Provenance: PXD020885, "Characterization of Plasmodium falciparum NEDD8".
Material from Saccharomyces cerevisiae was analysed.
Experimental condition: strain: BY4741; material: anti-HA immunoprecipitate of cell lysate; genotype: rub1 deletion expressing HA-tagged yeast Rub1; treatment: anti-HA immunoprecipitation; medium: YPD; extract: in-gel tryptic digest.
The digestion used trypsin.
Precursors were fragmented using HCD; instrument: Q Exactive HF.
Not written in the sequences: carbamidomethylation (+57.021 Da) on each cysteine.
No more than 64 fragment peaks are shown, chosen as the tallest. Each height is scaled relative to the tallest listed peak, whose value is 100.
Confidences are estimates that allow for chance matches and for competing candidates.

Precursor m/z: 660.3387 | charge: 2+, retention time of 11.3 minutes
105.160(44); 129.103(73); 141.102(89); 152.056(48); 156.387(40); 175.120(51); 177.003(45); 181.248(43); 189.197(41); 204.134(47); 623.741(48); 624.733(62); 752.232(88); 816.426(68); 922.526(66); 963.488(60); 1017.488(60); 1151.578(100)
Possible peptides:
1. APSTFENRNVGK, fairly high, 90%
Mods: none; Calculated monoisotopic mass: 1318.6630 Da; Precursor error: -0.1 ppm; Explained intensity: 46%; Backbone bonds with an ion: 5 of 11; Observed mass: 1318.663 Da; Order not shown by the fragments: A1-P2, S3-T4, E6-N9, G11-K12
Fragment ions: 129.103 = y1-H2O; 141.102 = a2; 204.134 = y2; 816.426 = y7; 963.488 = y8; 1017.488 = b9; 1151.578 = y10